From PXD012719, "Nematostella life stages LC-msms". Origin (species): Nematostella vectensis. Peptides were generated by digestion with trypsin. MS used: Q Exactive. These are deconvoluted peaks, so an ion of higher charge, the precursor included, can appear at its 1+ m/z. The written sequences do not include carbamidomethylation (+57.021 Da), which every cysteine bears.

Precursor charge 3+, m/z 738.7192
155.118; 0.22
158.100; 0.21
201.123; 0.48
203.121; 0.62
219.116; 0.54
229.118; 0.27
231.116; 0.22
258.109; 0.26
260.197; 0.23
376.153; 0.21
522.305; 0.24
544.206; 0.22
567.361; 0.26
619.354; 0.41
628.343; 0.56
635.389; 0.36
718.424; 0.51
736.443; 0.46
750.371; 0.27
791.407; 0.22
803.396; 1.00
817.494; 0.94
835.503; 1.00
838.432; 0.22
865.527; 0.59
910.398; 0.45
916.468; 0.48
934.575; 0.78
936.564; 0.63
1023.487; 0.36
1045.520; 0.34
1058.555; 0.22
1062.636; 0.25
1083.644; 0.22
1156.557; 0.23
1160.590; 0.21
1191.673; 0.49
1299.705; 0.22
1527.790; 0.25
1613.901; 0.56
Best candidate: VTLAHLTVVQELCDM[+15.9949]DLLK, 0.99
Calculated monoisotopic mass: 2213.1436 Da | Explained intensity: 47% | Bond coverage: 11 of 18 | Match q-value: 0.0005 | Protein: Vitellogenin (NEMVEDRAFT_v1g205229, A7S177) | Organism: Nematostella vectensis | Observed mass: 2213.136 Da | Stretches of unproven order: V1-T2, L3-H5, D14-L17, L18-K19
Peak assignments:
155.118; 0.22 = none
158.100; 0.21 = none
201.123; 0.48 = b2
203.121; 0.62 = none
219.116; 0.54 = none
229.118; 0.27 = internal DL
231.116; 0.22 = none
258.109; 0.26 = internal QE
260.197; 0.23 = y2
376.153; 0.21 = internal M[+15.9949]DL
522.305; 0.24 = b5
544.206; 0.22 = none
567.361; 0.26 = none
619.354; 0.41 = none
628.343; 0.56 = none
635.389; 0.36 = b6
718.424; 0.51 = b7-H2O
736.443; 0.46 = b7
750.371; 0.27 = y6
791.407; 0.22 = none
803.396; 1.00 = none
817.494; 0.94 = b8-H2O
835.503; 1.00 = b8
838.432; 0.22 = none
865.527; 0.59 = none
910.398; 0.45 = y7
916.468; 0.48 = none
934.575; 0.78 = b9
936.564; 0.63 = none
1023.487; 0.36 = y8
1045.520; 0.34 = none
1058.555; 0.22 = none
1062.636; 0.25 = b10
1083.644; 0.22 = none
1156.557; 0.23 = none
1160.590; 0.21 = none
1191.673; 0.49 = b11
1299.705; 0.22 = none
1527.790; 0.25 = none
1613.901; 0.56 = none